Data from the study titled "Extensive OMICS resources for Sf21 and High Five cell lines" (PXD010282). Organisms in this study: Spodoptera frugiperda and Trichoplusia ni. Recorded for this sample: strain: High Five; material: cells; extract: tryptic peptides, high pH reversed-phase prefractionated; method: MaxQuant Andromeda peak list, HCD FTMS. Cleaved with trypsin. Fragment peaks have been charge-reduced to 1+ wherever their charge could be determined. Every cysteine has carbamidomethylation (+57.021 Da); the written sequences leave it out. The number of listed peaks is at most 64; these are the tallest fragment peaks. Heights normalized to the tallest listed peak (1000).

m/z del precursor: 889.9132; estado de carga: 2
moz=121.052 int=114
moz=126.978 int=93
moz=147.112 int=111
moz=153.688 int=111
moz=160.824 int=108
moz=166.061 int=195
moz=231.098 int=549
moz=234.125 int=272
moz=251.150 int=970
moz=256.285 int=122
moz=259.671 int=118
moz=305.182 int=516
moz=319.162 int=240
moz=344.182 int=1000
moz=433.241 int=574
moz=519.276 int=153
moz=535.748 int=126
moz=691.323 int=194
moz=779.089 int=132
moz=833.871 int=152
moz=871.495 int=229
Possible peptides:
1) IHTEATSYNAGDTVDGK (90%)
Theoretical neutral mass: 1777.8119 Da | Error: -0.0 ppm | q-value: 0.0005 | Source protein: Probable RNA-binding protein CG14230 (LOC113495090, A0A7E5VMD2) | Measured neutral mass: 1777.812 Da | Order not shown by the fragments: I1-H2, T3-A10, G11-D12, T13-V14, D15-G16
Annotated peaks: 147.112 -> y1; 251.150 -> b2; 319.162 -> y3; 519.276 -> y5; 535.748 -> b10-H2O^2; 691.323 -> y7